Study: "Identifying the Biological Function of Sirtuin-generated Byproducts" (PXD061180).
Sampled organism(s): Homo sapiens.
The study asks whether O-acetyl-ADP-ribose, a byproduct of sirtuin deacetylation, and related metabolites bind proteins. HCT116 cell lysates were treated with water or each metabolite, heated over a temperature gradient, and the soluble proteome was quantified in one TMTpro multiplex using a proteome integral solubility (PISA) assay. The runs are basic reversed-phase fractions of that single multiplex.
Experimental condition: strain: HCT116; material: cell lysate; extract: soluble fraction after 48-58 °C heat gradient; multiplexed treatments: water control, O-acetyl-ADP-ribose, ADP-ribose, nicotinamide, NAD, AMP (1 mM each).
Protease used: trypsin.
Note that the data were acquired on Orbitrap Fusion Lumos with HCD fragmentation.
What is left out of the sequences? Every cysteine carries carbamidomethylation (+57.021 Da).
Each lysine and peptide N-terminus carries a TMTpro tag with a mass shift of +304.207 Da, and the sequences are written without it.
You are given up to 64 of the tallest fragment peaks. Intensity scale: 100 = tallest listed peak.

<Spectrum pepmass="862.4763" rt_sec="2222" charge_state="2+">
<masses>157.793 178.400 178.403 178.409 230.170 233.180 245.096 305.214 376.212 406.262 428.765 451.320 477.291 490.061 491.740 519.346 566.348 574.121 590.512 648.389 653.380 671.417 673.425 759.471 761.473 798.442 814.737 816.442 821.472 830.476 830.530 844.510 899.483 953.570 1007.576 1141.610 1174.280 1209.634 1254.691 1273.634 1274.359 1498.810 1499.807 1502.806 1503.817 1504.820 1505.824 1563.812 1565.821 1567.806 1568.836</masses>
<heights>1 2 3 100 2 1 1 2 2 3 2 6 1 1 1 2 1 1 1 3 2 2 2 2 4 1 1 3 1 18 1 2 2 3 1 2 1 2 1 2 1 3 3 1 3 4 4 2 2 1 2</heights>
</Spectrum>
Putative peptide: TIELM[Oxidation]YSDK, 90%
Precursor mass error: +1.2 ppm
Bond coverage: 8 of 8
Species: Homo sapiens
Annotation:
ion	m/z
precursor-CH4SO++	830.476
y1	451.320
b4	761.473
y4	816.442
b1	406.262
b3	648.389
b2	519.346
b8-CH4SO	1209.634
y3	653.380
b5-CH4SO	844.510
b8	1273.634
y7-CH4SO	1141.610
whole tag	305.214
y5-CH4SO	899.483
b6-CH4SO	1007.576
y8-CH4SO	1254.691
y2	566.348